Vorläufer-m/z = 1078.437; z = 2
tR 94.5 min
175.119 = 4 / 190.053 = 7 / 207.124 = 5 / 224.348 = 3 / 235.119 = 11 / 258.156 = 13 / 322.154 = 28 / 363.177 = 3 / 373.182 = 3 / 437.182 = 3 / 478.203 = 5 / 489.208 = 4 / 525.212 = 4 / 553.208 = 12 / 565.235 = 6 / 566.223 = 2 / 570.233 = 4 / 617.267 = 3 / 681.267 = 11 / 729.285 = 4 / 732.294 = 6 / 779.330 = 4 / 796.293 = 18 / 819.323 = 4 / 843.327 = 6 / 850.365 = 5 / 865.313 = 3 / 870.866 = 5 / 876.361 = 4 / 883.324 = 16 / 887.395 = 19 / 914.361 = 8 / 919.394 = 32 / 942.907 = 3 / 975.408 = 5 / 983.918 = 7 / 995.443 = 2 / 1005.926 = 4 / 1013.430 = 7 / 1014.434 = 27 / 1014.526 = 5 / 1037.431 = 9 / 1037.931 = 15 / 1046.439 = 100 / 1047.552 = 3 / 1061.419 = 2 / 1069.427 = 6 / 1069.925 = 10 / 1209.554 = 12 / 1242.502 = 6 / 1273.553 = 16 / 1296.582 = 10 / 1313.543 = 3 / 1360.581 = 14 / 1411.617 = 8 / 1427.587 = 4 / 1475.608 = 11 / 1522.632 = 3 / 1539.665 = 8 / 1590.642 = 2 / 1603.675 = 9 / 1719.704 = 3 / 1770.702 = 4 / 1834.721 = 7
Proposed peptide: [Acetyl]-M[Oxidation]EPHQDSPVYANYEDM[Oxidation]R, 0.98
Chemical formula: C90H130N24O34S2
Monoisotopic mass: 2154.8623 Da
Intensity explained: 85%
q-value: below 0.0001
Taxon: Drosophila melanogaster
Measured neutral mass: 2154.859 Da
Order not fixed by the main ion series: P8-Y10
Fragment annotation: {"175.119": "y1", "190.053": "b1", "207.124": "int. PH-CO", "235.119": "int. PH", "258.156": "y2-CH4SO", "322.154": "y2", "363.177": "int. PHQ", "373.182": "y3-CH4SO", "437.182": "y3", "478.203": "int. PHQD", "489.208": "b4-CH4SO", "525.212": "a4", "553.208": "b4", "565.235": "int. PHQDS", "566.223": "y4", "617.267": "b5-CH4SO", "681.267": "b5", "729.285": "y5", "732.294": "b6-CH4SO", "779.330": "y6-CH4SO", "796.293": "b6", "819.323": "b7-CH4SO", "843.327": "y6", "850.365": "y7-CH4SO", "865.313": "b7-H2O", "870.866": "y14++", "883.324": "b7", "887.395": "y15-CH4SO++", "914.361": "y7", "919.394": "y15++", "975.408": "y16-NH3++", "983.918": "y16++", "1013.430": "y8-CH4SO", "1046.439": "p-CH4SO++", "1069.427": "p-H2O++", "1069.925": "p-NH3++", "1209.554": "y10-CH4SO", "1242.502": "b10", "1273.553": "y10", "1296.582": "y11-CH4SO", "1313.543": "b11", "1360.581": "y11", "1411.617": "y12-CH4SO", "1427.587": "b12", "1475.608": "y12", "1539.665": "y13-CH4SO", "1590.642": "b13", "1603.675": "y13", "1719.704": "b14", "1834.721": "b15"}

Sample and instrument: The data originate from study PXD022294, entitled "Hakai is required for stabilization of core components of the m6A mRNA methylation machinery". Sample from Drosophila melanogaster. Experimental condition: strain: S2R+; material: cells; genotype: control knockdown (lacZ dsRNA). Enzymatic digestion was performed using trypsin. Fragmentation by HCD; spectra measured on Q Exactive Plus.